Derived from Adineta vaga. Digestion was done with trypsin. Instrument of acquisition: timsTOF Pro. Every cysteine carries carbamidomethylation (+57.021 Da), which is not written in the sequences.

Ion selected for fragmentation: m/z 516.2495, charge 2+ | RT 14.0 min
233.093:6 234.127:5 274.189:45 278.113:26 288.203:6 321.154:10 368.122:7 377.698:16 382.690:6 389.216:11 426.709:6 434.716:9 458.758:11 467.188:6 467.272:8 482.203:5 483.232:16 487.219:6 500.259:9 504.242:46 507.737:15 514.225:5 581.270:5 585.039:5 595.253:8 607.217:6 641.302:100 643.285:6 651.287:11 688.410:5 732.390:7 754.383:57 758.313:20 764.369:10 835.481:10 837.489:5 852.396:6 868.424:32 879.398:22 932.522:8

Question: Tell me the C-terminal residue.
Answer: Arginine [R].

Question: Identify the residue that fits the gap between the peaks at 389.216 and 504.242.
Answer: Gap 115.026: aspartate (D), residue mass 115.027.

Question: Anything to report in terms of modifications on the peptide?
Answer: None.

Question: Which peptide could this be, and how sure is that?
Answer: YNLHDDVR (confident)

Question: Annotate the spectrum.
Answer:
y2: 274.189
b2: 278.113
y5^2: 321.154
internal HDD: 368.122
y6^2: 377.698
y3: 389.216
y7^2: 434.716
internal HDDV: 467.188
y4-NH3: 487.219
y4: 504.242
prec-NH3^2: 507.737
y5: 641.302
b5: 643.285
y6: 754.383
b6: 758.313
y7: 868.424

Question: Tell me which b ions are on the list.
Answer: b2, b5 and b6.

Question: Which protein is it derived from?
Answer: Prostaglandin E synthase 2 (EDS130_LOCUS4509, A0A813SFC2, Adineta ricciae), residues 373 to 380; it is shared, with other genes numbering 1.

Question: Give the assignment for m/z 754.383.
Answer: The ion at m/z 754.383 is y6, corresponding to the last 6 residues (LHDDVR), charge 1+.